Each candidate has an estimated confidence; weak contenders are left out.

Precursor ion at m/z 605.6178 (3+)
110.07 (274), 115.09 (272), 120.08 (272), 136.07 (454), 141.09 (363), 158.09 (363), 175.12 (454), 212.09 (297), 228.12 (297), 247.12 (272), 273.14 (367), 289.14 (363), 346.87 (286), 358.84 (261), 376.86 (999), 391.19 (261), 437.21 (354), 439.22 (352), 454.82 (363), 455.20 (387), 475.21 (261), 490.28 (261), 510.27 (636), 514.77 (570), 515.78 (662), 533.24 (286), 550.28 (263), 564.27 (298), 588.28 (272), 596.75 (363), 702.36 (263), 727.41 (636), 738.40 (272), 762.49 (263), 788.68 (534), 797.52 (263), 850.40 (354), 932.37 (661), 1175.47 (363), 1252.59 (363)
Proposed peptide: GSRFDRDDENLATYR
Certainty: 90%
Chemical formula: C75H115N25O28; Calculated mass: 1813.8343 Da; Precursor mass error: -1.5 ppm; Matched intensity: 23%; Protein: ATP-dependent RNA helicase DeaD (deaD, Q8NR96); Position in protein: 570-584; Observed mass: 1813.832 Da
Marked peaks:
y4: 510.27
y1: 175.12
y1-NH3: 158.09
b10^2: 596.75
b10-NH3: 1175.47
y10: 1252.59
y3: 439.22
imm F: 120.08
b8^2: 475.21

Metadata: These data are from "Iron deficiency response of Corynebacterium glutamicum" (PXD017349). Biological source: Corynebacterium glutamicum ATCC 13032. Protein cleavage by trypsin. Measurements were performed with TripleTOF 6600 as the instrument.